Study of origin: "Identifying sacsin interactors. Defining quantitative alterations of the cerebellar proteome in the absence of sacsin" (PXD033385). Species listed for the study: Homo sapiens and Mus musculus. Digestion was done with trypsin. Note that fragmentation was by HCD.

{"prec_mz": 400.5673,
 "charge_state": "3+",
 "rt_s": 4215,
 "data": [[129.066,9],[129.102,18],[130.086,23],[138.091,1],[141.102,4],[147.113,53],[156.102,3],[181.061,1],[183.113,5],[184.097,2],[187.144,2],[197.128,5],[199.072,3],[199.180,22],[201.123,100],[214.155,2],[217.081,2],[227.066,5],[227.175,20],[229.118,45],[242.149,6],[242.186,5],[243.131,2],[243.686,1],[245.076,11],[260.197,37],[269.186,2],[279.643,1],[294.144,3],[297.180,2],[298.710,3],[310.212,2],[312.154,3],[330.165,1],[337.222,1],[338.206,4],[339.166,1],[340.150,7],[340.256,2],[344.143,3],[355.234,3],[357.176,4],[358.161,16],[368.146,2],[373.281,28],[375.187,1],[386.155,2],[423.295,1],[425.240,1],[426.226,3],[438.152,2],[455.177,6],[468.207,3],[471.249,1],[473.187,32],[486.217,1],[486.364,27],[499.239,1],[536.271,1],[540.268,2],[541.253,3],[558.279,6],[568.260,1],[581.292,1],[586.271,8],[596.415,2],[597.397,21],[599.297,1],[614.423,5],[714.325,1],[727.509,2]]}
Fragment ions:
y1-H2O+: 129.102
y1-NH3+: 130.086
y1+: 147.113
y3++: 187.144
int. IL-CO: 199.180
a2+: 201.123
int. LQ-CO: 214.155
int. ED-CO: 217.081
int. ED-H2O: 227.066
int. IL: 227.175
b2+: 229.118
int. LQ: 242.149
y2-H2O+: 242.186
y4++: 243.686
int. ED: 245.076
y2+: 260.197
a3+: 330.165
b3-H2O+: 340.150
int. ILI: 340.256
int. LQI: 355.234
int. DLQ: 357.176
b3+: 358.161
y3+: 373.281
b4-H2O+: 455.177
b4+: 473.187
int. EDLQ: 486.217
y4+: 486.364
a5+: 558.279
b5-H2O+: 568.260
b5+: 586.271
y5-NH3+: 597.397
y5+: 614.423
b6+: 714.325
y6+: 727.509
First choice: DLEDLQILIK, probability 99%
Mods: none | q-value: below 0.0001 | Precursor neutral mass: 1198.680 Da | Stretches of unproven order: D1-L2